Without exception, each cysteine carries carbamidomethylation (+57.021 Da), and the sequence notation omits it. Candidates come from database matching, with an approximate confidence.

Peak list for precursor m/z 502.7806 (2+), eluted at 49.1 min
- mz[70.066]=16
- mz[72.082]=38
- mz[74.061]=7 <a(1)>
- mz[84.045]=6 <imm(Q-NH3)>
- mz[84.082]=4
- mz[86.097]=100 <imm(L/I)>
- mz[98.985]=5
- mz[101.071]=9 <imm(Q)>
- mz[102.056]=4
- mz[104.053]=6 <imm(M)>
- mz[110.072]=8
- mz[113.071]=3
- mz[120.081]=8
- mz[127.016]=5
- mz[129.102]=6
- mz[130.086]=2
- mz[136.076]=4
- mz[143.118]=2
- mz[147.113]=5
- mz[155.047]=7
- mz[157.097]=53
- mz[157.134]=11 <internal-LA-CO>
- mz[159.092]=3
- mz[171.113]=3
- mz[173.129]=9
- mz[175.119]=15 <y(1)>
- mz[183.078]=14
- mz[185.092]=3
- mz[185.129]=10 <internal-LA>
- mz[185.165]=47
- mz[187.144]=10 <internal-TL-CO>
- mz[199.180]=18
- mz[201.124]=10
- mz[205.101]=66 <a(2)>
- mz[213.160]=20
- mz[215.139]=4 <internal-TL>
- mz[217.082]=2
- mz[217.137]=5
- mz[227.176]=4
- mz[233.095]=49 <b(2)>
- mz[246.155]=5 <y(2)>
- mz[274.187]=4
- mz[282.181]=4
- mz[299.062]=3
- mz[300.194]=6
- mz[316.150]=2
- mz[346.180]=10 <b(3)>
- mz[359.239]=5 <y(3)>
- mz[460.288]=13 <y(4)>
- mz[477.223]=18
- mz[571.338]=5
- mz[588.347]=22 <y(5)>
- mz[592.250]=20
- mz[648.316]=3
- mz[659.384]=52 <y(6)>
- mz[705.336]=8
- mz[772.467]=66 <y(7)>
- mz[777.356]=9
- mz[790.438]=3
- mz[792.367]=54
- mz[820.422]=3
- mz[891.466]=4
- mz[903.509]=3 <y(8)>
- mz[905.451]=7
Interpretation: TMLAQTLAR
P(correct): 0.99
Modified residues: none
Theoretical neutral mass: 1003.5485 Da
Precursor error: -1.8 ppm
Intensity explained: 50%
Measured neutral mass: 1003.547 Da

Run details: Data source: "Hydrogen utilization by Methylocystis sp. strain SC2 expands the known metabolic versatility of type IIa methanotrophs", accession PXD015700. Species: Methylocystis hydrogenophila. The digest was prepared with trypsin. Source instrument: Q Exactive.